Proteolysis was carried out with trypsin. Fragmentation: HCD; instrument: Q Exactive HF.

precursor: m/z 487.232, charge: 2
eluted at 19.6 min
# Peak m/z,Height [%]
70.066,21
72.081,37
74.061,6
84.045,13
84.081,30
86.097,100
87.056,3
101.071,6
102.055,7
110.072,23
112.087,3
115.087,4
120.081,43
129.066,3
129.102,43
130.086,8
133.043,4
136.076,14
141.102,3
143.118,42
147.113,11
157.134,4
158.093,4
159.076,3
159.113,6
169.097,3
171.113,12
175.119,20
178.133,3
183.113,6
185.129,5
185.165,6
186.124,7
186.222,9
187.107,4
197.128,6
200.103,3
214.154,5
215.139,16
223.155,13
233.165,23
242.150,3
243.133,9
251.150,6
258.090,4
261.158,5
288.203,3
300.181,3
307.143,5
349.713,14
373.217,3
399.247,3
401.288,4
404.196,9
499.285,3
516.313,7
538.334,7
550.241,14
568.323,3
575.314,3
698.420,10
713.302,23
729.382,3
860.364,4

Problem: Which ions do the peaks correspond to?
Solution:
ion	m/z
y1 +R	175.119
y4 +SC(cam)Q	550.241
y5 +Y	713.302
y6 +F	860.364
b2 +LF	261.158
y1-NH3	158.093
a2	233.165
Q-NH3 immonium	84.045
L/I immonium	86.097
Q immonium	101.071
R-NH3 immonium	112.087
F immonium	120.081
C(cam) immonium	133.043
Y immonium	136.076

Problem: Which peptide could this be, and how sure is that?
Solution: LFYSC(cam)QR
ID confidence: very strong
Also possible: nothing close

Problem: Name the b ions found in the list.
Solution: b2.